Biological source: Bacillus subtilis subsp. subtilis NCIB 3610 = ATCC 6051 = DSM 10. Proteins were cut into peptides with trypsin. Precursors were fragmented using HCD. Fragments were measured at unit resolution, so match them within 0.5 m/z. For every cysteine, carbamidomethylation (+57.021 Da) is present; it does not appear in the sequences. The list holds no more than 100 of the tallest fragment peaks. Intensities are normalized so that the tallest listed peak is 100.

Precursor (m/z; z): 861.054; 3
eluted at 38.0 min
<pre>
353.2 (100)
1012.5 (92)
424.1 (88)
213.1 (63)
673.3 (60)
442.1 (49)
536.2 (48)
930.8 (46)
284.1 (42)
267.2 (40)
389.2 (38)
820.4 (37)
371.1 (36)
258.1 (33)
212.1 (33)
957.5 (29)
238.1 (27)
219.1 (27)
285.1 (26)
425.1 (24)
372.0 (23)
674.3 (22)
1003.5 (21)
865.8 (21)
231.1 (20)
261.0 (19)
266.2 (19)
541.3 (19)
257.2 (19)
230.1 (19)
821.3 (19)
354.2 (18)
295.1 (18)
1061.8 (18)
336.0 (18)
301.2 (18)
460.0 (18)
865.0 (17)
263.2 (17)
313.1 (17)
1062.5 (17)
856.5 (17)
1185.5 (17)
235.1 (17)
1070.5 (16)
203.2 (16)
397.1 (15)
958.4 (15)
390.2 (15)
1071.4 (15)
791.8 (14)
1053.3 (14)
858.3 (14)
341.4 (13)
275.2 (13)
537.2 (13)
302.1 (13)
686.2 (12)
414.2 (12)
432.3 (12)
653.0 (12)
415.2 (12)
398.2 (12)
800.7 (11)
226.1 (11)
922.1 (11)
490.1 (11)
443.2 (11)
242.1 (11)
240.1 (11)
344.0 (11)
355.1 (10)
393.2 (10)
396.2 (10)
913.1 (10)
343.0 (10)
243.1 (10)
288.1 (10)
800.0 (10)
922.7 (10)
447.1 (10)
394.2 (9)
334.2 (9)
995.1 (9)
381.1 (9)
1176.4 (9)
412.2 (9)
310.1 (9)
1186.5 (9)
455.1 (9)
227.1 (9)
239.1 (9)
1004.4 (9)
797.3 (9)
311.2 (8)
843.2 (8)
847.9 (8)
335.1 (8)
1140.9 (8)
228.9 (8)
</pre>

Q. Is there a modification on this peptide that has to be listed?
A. Modifications to report: none.

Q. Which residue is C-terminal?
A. Residue: lysine (K).

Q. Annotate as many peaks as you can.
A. y2 +QK at 275.2; y4 +FN at 536.2; y5 +H at 673.3; y6 +F at 820.4; y7 +H at 957.5; y8 +L at 1070.5; y9 +D at 1185.5; y14++ at 865.0; y15++ +M at 930.8; b2 +ET at 231.1; y2-H2O at 257.2; y2-NH3 at 258.1; b2-H2O at 213.1; b3-H2O at 284.1; b5-H2O at 442.1; b6-H2O at 541.3; y3-H2O or b4-H2O at 371.1; y3 or b4 at 389.2; b5-H2O isotope at 443.2; y4 isotope at 537.2; y5 isotope at 674.3; y6 isotope at 821.3; y7 isotope at 958.4; y9 isotope at 1186.5

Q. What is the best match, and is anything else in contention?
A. ETASAVYMENDNADLHFHFNQK
Confidence: 99%

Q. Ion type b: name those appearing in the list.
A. b2.

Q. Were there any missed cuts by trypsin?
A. No, none.

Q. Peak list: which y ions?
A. y2, y4, y5, y6, y7, y8, y9, y14 and y15.

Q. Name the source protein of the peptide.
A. Stage VI sporulation protein D (spoVID, P37963), residues 380 to 401.